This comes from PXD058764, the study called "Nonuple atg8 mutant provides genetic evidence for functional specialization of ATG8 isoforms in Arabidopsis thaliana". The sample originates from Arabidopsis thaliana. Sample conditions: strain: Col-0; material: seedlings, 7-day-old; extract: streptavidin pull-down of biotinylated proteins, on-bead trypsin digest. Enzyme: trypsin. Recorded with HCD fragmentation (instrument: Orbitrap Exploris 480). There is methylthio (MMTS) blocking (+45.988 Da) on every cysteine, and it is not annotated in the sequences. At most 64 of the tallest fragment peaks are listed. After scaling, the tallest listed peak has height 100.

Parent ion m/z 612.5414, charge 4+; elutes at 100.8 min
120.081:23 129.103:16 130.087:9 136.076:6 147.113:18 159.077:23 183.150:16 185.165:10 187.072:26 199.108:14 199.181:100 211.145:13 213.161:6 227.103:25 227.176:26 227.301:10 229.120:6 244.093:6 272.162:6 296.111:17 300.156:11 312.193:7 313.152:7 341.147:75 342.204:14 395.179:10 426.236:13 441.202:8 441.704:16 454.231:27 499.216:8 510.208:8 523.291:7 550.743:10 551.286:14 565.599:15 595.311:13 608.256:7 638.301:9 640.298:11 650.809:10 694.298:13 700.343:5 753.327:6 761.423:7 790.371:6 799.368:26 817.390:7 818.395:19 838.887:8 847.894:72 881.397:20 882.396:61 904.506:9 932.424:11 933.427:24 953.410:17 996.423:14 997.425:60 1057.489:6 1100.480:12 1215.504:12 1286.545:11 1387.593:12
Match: DAIPENLPPLTADFAEDKDVCK
Certainty: very strong
Competing matches: nothing close
PTMs: only the fixed ones
Calculated monoisotopic mass: 2446.1396 Da
Precursor mass error: -1.3 ppm
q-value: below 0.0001
Source protein: Albumin (ALB, P02769)
Species: Bos taurus
Neutral mass: 2446.136 Da
What each peak is: 120.081 [immonium F], 129.103 [y1-H2O], 130.087 [y1-NH3], 147.113 [y1], 159.077 [a2], 187.072 [b2], 272.162 [a3], 296.111 [y2], 300.156 [b3], 312.193 [int(PLT)], 341.147 [int(PEN)], 395.179 [y3], 454.231 [int(IPEN)], 510.208 [y4], 550.743 [y9(2+)], 551.286 [int(PENLP)], 565.599 [y15(3+)], 595.311 [int(PPLTAD)], 608.256 [y10(2+)], 638.301 [y5], 640.298 [b6], 694.298 [y12(2+)], 753.327 [y6], 799.368 [y14(2+)], 838.887 [y15-H2O(2+)], 847.894 [y15(2+)], 953.410 [y8], 1100.480 [y9], 1215.504 [y10], 1286.545 [y11], 1387.593 [y12]